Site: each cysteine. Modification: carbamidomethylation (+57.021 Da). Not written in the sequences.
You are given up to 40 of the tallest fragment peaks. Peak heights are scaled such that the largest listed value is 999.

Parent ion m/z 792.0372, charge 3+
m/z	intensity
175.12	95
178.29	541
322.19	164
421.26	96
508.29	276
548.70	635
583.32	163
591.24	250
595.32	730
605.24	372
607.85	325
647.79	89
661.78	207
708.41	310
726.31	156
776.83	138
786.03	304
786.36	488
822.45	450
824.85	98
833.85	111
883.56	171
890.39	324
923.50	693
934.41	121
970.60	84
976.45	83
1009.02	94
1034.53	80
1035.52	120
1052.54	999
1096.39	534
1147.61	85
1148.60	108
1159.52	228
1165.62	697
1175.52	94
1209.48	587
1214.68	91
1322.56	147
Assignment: M(ox)KDEEW(diox)NDIIETNLSSVFR - 0.80; or anything else - 0.20
Fragment assignments: 175.12 -> y1 | 322.19 -> y2 | 421.26 -> y3 | 508.29 -> y4 | 595.32 -> y5 | 708.41 -> y6 | 822.45 -> y7 | 923.50 -> y8 | 1052.54 -> y9 | 1165.62 -> y10 | 583.32 -> y10 2+ | 1096.39 -> b8 | 548.70 -> b8 2+ | 1209.48 -> b9 | 605.24 -> b9 2+ | 1322.56 -> b10 | 661.78 -> b10 2+ | 726.31 -> b11 2+ | 776.83 -> b12 2+ | 833.85 -> b13 2+ | 890.39 -> b14 2+ | 1034.53 -> y9-H2O | 1035.52 -> y9-NH3 | 1147.61 -> y10-H2O | 1148.60 -> y10-NH3 | 824.85 -> b13-H2O 2+ | 786.03 -> precursor-H2O 3+ | 786.36 -> precursor-NH3 3+

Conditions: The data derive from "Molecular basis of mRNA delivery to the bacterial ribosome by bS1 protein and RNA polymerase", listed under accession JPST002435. Taxonomy: Escherichia coli. Sample details: fraction: peptide SEC fraction 8. Enzyme: trypsin. Precursors were fragmented using HCD; instrument: Orbitrap Fusion Lumos.